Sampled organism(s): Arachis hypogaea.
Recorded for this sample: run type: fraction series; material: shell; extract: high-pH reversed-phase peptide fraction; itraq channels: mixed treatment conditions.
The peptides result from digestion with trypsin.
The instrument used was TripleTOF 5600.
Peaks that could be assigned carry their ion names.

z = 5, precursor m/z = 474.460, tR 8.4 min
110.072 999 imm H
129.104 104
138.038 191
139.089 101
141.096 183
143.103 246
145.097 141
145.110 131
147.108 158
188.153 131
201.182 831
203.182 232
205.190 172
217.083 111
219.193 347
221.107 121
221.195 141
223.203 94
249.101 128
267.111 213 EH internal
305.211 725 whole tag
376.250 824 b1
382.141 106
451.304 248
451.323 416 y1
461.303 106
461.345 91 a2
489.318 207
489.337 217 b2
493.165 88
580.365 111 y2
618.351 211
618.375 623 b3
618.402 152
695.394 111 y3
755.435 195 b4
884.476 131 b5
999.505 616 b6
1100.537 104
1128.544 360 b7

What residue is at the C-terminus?
K = lysine.

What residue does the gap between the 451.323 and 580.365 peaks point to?
The gap equals 129.042 and corresponds to glutamate (E), which has a residue mass of 129.043.

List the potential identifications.
  [+304.2054]-AIEHEDELK[+304.2054]DEK[+304.2054] - secure, 99%

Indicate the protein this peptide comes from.
AAA+ ATPase domain-containing protein (Ahy_B02g057759, A0A445ACR5), residues 42 to 53 (not unique: other genes encoding it, 1).

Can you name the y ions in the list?
y1, y2 and y3.

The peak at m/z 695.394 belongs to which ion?
The ion y3 gives the peak at m/z 695.394; it corresponds to the last 3 residues (DEK), charge 1+.